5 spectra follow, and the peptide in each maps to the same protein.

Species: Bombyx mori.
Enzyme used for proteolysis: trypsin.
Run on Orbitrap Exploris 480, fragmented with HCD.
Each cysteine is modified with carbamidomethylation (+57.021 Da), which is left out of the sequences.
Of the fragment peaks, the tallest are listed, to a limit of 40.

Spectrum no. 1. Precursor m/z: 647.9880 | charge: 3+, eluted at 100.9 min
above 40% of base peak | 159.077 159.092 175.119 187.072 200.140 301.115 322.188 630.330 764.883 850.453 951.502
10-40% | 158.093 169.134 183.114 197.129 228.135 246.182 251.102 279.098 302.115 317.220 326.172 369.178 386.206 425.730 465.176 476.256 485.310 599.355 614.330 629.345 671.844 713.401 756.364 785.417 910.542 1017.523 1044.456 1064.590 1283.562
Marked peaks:
m/z 246.182: y2 +VK
m/z 317.220: y3 +A
m/z 485.310: y5 +PA
m/z 599.355: y6 +N
m/z 713.401: y7 +N
m/z 850.453: y8 +H
m/z 425.730: y8^2
m/z 951.502: y9 +T
m/z 476.256: y9^2
m/z 1064.590: y10 +L
m/z 614.330: y11^2 +Y
m/z 671.844: y12^2 +D
m/z 764.883: y13^2 +W
m/z 187.072: b2 +GE
m/z 301.115: b3 +N
m/z 756.364: y13-NH3^2
m/z 159.077: a2
m/z 200.140: internal NI-CO
m/z 228.135: internal NI
m/z 251.102: internal DY-CO
m/z 279.098: internal DY
m/z 302.115: internal WD
m/z 465.176: internal WDY
m/z 159.092: W immonium
Top hit: GENIWDYLTHNNPAAVK
Assignment confidence: very strong, 99%

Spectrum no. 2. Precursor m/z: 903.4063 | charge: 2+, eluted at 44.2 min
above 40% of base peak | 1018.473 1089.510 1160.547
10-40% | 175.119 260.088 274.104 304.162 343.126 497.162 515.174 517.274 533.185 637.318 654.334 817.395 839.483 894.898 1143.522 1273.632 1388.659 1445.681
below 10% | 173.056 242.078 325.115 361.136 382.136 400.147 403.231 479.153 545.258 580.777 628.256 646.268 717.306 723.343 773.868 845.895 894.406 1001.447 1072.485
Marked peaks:
m/z 175.119: y1 +R
m/z 304.162: y2 +E
m/z 403.231: y3 +V
m/z 517.274: y4 +N
m/z 654.334: y5 +H
m/z 817.395: y6 +Y
m/z 1018.473: y8 +NS
m/z 1089.510: y9 +A
m/z 545.258: y9^2
m/z 1160.547: y10 +A
m/z 580.777: y10^2
m/z 1273.632: y11 +I
m/z 637.318: y11^2
m/z 1388.659: y12 +D
m/z 1445.681: y13 +G
m/z 723.343: y13^2
m/z 773.868: y14^2 +T
m/z 845.895: y16^2 +GS
m/z 173.056: b2 +DG
m/z 260.088: b3 +S
m/z 361.136: b4 +T
m/z 533.185: b6 +GD
m/z 646.268: b7 +I
m/z 717.306: b8 +A
m/z 1001.447: y8-NH3
m/z 1072.485: y9-NH3
m/z 1143.522: y10-NH3
m/z 242.078: b3-H2O
m/z 343.126: b4-H2O
m/z 400.147: b5-H2O
m/z 515.174: b6-H2O
m/z 628.256: b7-H2O
m/z 894.406: p-H2O^2
m/z 894.898: p-NH3^2
m/z 274.104: internal TGD
Top hit: DGSTGDIAANSYHNVER
Assignment confidence: very strong, 99%

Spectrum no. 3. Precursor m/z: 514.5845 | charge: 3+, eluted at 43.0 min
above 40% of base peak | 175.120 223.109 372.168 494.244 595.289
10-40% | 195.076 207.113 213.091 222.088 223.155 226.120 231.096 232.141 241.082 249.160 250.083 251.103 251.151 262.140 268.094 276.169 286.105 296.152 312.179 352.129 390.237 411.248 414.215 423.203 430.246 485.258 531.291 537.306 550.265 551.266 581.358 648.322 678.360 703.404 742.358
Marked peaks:
m/z 262.140: y2 +DK
m/z 390.237: y3 +K
m/z 537.306: y4 +F
m/z 372.168: b3 +AYH
m/z 485.258: b4 +L
m/z 648.322: b5 +Y
m/z 207.113: a2
Top hit: AYHLYNNEFKDK
Assignment confidence: very strong, 99%

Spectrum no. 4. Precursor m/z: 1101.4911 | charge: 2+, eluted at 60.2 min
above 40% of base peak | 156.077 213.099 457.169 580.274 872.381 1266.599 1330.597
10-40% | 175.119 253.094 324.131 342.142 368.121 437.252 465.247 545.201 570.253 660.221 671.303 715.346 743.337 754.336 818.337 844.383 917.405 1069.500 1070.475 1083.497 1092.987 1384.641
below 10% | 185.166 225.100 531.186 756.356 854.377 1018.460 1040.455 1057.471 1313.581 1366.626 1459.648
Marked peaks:
m/z 156.077: y1 +H
m/z 213.099: y2 +G
m/z 342.142: y3 +E
m/z 457.169: y4 +D
m/z 570.253: y5 +I
m/z 671.303: y6 +T
m/z 818.337: y7 +M(+15.99)
m/z 917.405: y8 +V
m/z 1018.460: y9 +T
m/z 1330.597: y12 +PNT
m/z 1459.648: y13 +E
m/z 465.247: b4
m/z 580.274: b5 +D
m/z 743.337: b6 +Y
m/z 872.381: b7 +E
m/z 1384.641: b12
m/z 324.131: y3-H2O
m/z 754.336: y7-CH4SO
m/z 1266.599: y12-CH4SO
m/z 1313.581: y12-NH3
m/z 854.377: b7-H2O
m/z 1366.626: b12-H2O
m/z 185.166: a2
m/z 437.252: a4
m/z 715.346: a6
m/z 844.383: a7
m/z 225.100: internal DH-CO
m/z 253.094: internal DH
m/z 368.121: internal DHD
m/z 531.186: internal DHDY
m/z 545.201: internal HDYE
Top hit: VIDHDYEPNTTVM(+15.99)TIDEGH
Assignment confidence: very strong, 99%

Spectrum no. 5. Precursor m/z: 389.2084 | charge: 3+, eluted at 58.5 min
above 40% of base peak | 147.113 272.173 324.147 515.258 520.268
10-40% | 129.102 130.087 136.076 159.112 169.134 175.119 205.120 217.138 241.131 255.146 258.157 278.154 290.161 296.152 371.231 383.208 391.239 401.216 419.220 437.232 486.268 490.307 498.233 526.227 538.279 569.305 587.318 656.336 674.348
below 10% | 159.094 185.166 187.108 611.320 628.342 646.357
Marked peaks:
m/z 175.119: y1 +R
m/z 272.173: y2 +P
m/z 401.216: y3 +E
m/z 515.258: y4 +N
m/z 628.342: y5 +I
m/z 324.147: b2 +HW
m/z 437.232: b3 +I
m/z 538.279: b4 +T
m/z 383.208: b6^2 +IN
m/z 255.146: y2-NH3
m/z 498.233: y4-NH3
m/z 611.320: y5-NH3
m/z 419.220: b3-H2O
m/z 520.268: b4-H2O
m/z 296.152: a2
m/z 159.094: W immonium
Top hit: HWITINEPR
Assignment confidence: very strong, 99%

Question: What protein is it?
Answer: Cytosolic beta-glucosidase (A0A8R2R4L7).

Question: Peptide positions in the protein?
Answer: GENIWDYLTHNNPAAVK (50-66), DGSTGDIAANSYHNVER (67-83), HWITINEPR (181-189), AYHLYNNEFKDK (226-237), VIDHDYEPNTTVMTIDEGH (489-507).

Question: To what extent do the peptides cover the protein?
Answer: They account for 74 of the protein's 507 residues (15%).